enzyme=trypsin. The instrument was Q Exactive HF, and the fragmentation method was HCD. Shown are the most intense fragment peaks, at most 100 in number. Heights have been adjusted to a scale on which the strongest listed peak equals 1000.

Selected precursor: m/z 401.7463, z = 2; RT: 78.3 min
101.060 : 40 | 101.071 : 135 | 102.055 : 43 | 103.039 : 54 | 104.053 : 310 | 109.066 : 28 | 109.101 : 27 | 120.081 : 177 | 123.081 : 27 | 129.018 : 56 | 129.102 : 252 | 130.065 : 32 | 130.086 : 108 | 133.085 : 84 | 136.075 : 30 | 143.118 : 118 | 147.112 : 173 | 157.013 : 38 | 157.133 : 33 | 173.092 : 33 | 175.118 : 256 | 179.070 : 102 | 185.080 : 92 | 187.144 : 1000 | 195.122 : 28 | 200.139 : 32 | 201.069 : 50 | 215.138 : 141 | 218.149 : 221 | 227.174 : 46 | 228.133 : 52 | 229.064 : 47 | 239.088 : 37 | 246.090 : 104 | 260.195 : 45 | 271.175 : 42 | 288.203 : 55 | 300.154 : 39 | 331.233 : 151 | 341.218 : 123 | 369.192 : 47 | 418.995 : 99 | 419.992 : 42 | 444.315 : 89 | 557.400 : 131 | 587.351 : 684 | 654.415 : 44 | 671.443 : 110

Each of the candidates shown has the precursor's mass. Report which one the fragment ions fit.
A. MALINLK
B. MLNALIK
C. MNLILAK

C fits best.

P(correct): 0.99
Ions assigned:
104.053  imm. M
129.102  y1-H2O
130.086  y1-NH3
147.112  y1
200.139  y2-H2O
218.149  y2
229.064  b2-NH3
246.090  b2
331.233  y3
341.218  NLI internal
444.315  y4
557.400  y5
654.415  y6-NH3
671.443  y6